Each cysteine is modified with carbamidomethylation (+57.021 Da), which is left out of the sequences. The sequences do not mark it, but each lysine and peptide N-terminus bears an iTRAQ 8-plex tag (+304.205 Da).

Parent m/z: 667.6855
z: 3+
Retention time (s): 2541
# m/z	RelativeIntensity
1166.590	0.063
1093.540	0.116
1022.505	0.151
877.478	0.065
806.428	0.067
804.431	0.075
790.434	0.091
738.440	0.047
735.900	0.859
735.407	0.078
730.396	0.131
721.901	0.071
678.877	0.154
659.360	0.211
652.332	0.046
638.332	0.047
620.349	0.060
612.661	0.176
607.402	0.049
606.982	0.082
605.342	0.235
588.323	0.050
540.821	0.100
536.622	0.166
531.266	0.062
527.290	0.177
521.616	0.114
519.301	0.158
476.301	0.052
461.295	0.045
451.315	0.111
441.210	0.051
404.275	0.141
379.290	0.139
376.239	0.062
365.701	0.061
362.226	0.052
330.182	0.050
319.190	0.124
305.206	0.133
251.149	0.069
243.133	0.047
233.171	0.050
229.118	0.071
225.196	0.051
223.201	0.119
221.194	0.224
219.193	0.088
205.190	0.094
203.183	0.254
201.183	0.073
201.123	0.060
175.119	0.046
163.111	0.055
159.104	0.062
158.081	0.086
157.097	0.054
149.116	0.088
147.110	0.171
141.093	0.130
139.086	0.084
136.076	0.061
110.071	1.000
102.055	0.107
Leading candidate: VDKEEFNHLDF - 0.99
Chemical formula: C77[13C]14H137N21[15N]2O27 | Calculated monoisotopic mass: 2000.0465 Da | Intensity explained: 37% | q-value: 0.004 | Neutral mass: 2000.035 Da
Peak annotations: b1 404.28, b2 519.30, b3^2 476.30, b4^2 540.82, b5^2 605.34, b6^2 678.88, b7^2 735.90, b8^2 804.43, immonium H 110.07, cleaved tag 305.21

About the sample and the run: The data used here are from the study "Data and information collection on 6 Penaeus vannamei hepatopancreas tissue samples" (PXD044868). Sample origin: Penaeus vannamei. Recorded for this sample: material: hepatopancreas; treatment: white spot syndrome virus infection; time: 12 h post infection. The protease here was trypsin. The measurements were made on Q Exactive HF.